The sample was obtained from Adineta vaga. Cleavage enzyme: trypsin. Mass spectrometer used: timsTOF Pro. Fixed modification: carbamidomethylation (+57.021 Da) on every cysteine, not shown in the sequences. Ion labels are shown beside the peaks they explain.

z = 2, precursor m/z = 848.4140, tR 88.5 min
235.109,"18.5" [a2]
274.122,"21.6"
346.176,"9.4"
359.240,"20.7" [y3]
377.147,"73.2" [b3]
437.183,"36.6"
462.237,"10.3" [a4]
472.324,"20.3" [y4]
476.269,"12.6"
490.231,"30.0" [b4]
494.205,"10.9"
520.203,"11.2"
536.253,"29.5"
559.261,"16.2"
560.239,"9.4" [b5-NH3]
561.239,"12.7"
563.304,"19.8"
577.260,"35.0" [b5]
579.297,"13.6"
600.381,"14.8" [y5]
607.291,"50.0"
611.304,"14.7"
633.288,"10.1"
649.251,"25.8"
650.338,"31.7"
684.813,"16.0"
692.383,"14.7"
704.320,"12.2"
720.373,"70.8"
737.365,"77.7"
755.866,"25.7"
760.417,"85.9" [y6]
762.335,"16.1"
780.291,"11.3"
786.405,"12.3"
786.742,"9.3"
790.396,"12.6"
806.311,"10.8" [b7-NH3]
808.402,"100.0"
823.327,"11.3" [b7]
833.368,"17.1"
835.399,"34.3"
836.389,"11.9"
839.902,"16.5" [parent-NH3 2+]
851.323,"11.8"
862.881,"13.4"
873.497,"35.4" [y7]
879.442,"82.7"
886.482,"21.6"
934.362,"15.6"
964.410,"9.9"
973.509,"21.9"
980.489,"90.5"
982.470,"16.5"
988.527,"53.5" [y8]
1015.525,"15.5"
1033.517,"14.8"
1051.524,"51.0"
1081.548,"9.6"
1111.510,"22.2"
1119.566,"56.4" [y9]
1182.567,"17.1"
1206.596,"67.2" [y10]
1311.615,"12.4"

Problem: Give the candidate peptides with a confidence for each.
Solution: DFNLSMDICQLAIR
P(correct): 0.99

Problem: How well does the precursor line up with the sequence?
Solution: Computed m/z 848.4133, giving +0.8 ppm error.

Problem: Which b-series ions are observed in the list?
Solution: b3, b4, b5 and b7.